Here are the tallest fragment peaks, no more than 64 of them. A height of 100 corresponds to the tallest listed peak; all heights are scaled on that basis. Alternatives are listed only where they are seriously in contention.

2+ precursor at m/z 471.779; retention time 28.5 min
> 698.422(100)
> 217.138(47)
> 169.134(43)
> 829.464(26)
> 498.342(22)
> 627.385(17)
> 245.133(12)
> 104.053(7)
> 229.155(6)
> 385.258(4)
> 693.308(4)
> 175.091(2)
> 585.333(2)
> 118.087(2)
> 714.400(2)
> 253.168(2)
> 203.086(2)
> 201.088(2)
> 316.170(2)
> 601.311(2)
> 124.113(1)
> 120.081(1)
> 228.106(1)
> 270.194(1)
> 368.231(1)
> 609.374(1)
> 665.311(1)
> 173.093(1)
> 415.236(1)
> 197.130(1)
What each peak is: 698.422 -> y6 | 217.138 -> a2 | 829.464 -> y7 | 498.342 -> y4 | 627.385 -> y5 | 245.133 -> b2 | 104.053 -> immonium M | 229.155 -> y2 | 385.258 -> y3 | 175.091 -> MA-CO internal | 714.400 -> b6 | 203.086 -> MA internal | 201.088 -> AE internal | 316.170 -> b3 | 270.194 -> LR internal | 368.231 -> y3-NH3 | 609.374 -> y5-H2O | 173.093 -> AE-CO internal | 415.236 -> y7^2+
Possible identities:
- LMAELRPL (99%)
Molecular formula: C42H75N11O11S
Monoisotopic mass: 941.5368 Da
Bonds covered: 6 of 7
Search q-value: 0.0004
Protein match: 3-deoxy-D-arabinoheptulosonate-7-phosphate synthase (SAMN02745219_02015, A0A1M6HH68)
Specificity: one end was not made by the enzyme

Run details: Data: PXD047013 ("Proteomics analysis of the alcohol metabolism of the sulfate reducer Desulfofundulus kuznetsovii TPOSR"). The sample is from Desulfofundulus sp. TPOSR. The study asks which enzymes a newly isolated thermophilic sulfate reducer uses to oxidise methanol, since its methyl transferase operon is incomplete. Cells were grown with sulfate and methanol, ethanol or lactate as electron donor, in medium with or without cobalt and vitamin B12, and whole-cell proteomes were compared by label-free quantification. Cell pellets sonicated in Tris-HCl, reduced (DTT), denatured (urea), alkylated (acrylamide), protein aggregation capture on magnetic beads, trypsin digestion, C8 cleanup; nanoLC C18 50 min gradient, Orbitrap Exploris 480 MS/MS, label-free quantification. Sample conditions: strain: TPOSR (DSM 110707); genome: GCF_011393055.1; material: cells; time: mid-exponential phase. Proteins were subjected to digestion with trypsin. Instrument: Orbitrap Exploris 480; fragmentation: HCD.